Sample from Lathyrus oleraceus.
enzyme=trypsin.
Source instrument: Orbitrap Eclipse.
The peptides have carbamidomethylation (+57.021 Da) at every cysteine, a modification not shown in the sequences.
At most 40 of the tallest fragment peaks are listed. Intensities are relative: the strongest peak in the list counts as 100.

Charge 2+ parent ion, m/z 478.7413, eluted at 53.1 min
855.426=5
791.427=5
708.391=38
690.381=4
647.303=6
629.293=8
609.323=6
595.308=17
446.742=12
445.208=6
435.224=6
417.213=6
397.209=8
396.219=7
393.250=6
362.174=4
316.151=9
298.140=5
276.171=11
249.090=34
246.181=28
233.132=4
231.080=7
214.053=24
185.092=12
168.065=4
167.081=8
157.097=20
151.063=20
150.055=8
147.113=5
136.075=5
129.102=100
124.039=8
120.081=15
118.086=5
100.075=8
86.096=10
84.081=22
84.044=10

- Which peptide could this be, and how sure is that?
  * TM(ox)LDSFKV [near certain]

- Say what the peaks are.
  84.081 Imm-K-17, 86.096 Imm-L/I, 100.075 y1-18, 118.086 y1, 120.081 Imm-F, 185.092 b2-64, 231.080 b2-18, 246.181 y2, 249.090 b2, 298.140 internal LDS-18, 316.151 internal LDS, 362.174 b3, 393.250 y3, 446.742 precursor-64^2, 595.308 y5, 647.303 b6-64, 690.381 y6-18, 708.391 y6, 791.427 y7-64, 855.426 y7

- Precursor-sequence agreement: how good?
  Against the calculated m/z of 478.7415, the error is -0.4 ppm.

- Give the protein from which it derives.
  PsbP domain-containing protein 6 (KIW84_032724, A0A9D4XYQ7, Pisum sativum), residues 257 to 264.